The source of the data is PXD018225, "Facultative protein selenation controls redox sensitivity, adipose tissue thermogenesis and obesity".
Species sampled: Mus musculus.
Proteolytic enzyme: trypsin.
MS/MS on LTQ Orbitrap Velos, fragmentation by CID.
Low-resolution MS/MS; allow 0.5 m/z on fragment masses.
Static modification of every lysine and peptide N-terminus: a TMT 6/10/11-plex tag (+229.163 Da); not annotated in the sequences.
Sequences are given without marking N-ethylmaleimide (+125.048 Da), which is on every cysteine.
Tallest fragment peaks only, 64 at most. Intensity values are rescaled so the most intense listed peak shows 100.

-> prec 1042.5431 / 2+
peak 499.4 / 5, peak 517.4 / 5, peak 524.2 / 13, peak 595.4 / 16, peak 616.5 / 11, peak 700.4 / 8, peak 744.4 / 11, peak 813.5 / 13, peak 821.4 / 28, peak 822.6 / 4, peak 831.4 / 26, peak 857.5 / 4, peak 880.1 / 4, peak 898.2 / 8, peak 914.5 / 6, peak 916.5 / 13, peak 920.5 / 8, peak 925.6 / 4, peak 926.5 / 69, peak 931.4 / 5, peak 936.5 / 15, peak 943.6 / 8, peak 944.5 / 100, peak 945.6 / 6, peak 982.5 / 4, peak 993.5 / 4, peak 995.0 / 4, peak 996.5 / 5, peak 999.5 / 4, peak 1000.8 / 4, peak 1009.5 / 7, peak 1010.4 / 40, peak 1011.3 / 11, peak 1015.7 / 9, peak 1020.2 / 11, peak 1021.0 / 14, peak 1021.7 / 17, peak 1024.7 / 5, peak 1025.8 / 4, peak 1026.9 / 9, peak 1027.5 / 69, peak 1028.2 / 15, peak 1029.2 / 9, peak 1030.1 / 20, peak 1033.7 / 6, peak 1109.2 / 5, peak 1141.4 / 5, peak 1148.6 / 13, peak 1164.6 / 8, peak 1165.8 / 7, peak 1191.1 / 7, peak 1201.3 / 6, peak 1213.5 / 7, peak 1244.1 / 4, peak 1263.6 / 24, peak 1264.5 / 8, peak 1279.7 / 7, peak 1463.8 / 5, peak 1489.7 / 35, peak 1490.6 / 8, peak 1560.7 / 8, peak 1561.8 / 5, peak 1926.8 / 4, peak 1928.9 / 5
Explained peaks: [(936.5, "y6"), (1164.6, "y8"), (1489.7, "y11"), (524.2, "b2"), (595.4, "b3"), (920.5, "b6"), (1148.6, "b8"), (1463.8, "b11"), (821.4, "y5 or b5"), (1263.6, "b9 or y9"), (1490.6, "y11 M+1")]
Sequences that fit:
#1 YMAPEVLDDSINMK [0.90]
Formula: C86[13C]8H152N18[15N]2O28S2 | Monoisotopic mass: 2083.0735 Da | Bond coverage: 5 of 13 | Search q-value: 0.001 | Source protein: TGF-beta receptor type-1 (Tgfbr1, Q64729) | Organism: Mus musculus | Measured neutral mass: 2083.072 Da